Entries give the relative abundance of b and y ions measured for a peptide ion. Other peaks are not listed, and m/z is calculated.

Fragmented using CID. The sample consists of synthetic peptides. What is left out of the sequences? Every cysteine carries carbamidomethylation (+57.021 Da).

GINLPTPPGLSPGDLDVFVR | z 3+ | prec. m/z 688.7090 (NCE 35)
1) (211.132,0.3%) y3^2
2) (274.187,2.6%) y2
3) (285.156,7.7%) b3
4) (318.179,0.1%) y5^2
5) (374.721,0.8%) y6^2
6) (398.240,12.2%) b4
7) (421.256,9.2%) y3
8) (432.235,0.7%) y7^2
9) (495.293,1.2%) b5
10) (509.272,100.0%) y9^2
11) (520.324,10.2%) y4
12) (552.788,39.6%) y10^2
13) (596.340,1.4%) b6
14) (609.330,1.1%) y11^2
15) (635.351,21.6%) y5
16) (637.841,2.3%) y12^2
17) (693.393,0.3%) b7
18) (734.893,5.2%) y14^2
19) (748.435,10.3%) y6
20) (785.417,1.0%) y15^2
21) (790.446,1.0%) b8
22) (833.944,26.9%) y16^2
23) (847.467,1.0%) b9
24) (863.462,5.7%) y7
25) (920.484,9.1%) y8
26) (960.551,4.5%) b10
27) (1017.536,26.5%) y9
28) (1047.583,14.6%) b11
29) (1104.568,3.1%) y10
30) (1144.636,0.6%) b12
31) (1201.658,0.3%) b13
32) (1217.652,0.3%) y11
33) (1274.674,0.2%) y12
34) (1371.727,0.1%) y13

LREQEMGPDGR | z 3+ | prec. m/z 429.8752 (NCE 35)
1) (174.087,0.2%) y3^2
2) (175.119,2.4%) y1
3) (200.121,0.6%) b3^2
4) (222.614,30.8%) y4^2
5) (232.140,9.5%) y2
6) (251.124,29.6%) y5^2
7) (264.150,1.5%) b4^2
8) (270.192,3.0%) b2
9) (316.645,15.2%) y6^2
10) (328.672,18.8%) b5^2
11) (347.167,15.0%) y3
12) (381.166,4.5%) y7^2
13) (394.192,66.9%) b6^2
14) (399.235,7.6%) b3
15) (444.220,87.1%) y4
16) (445.195,19.1%) y8^2
17) (471.229,0.7%) b8^2
18) (501.242,100.0%) y5
19) (527.294,4.9%) b4
20) (528.743,7.1%) b9^2
21) (557.253,1.7%) b10^2
22) (587.767,8.6%) y10^2
23) (632.282,11.8%) y6
24) (656.336,22.4%) b5
25) (761.325,0.4%) y7
26) (787.377,14.4%) b6
27) (844.398,10.3%) b7

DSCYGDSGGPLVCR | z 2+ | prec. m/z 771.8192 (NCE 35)
1) (335.150,100.0%) y2
2) (363.097,10.7%) b3
3) (423.219,0.3%) y8^2
4) (434.218,41.1%) y3
5) (509.243,0.4%) y10^2
6) (526.160,11.4%) b4
7) (547.302,3.0%) y4
8) (583.182,7.3%) b5
9) (590.774,5.3%) y11^2
10) (644.355,42.1%) y5
11) (670.790,43.7%) y12^2
12) (698.209,21.4%) b6
13) (701.376,33.9%) y6
14) (714.306,14.2%) y13^2
15) (758.398,47.1%) y7
16) (785.241,13.0%) b7
17) (842.262,17.6%) b8
18) (845.430,48.4%) y8
19) (899.284,26.5%) b9
20) (960.457,19.1%) y9
21) (996.336,1.8%) b10
22) (1017.478,53.1%) y10
23) (1109.420,27.0%) b11
24) (1180.542,36.0%) y11
25) (1208.489,99.4%) b12
26) (1340.572,1.3%) y12
27) (1368.520,13.5%) b13
28) (1427.604,0.2%) y13

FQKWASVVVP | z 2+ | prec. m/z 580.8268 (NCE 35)
1) (215.139,5.2%) y2
2) (276.134,4.5%) b2
3) (314.207,0.7%) y3
4) (331.176,0.1%) b5^2
5) (404.229,11.1%) b3
6) (413.276,0.4%) y4
7) (424.227,0.8%) b7^2
8) (443.263,0.3%) y8^2
9) (473.761,26.4%) b8^2
10) (500.308,4.4%) y5
11) (507.293,0.3%) y9^2
12) (523.295,100.0%) b9^2
13) (571.345,1.7%) y6
14) (590.309,0.9%) b4
15) (661.346,3.9%) b5
16) (748.378,1.9%) b6
17) (757.424,0.8%) y7
18) (847.446,5.9%) b7
19) (885.519,3.5%) y8
20) (946.515,25.2%) b8
21) (1013.578,0.1%) y9
22) (1045.583,50.5%) b9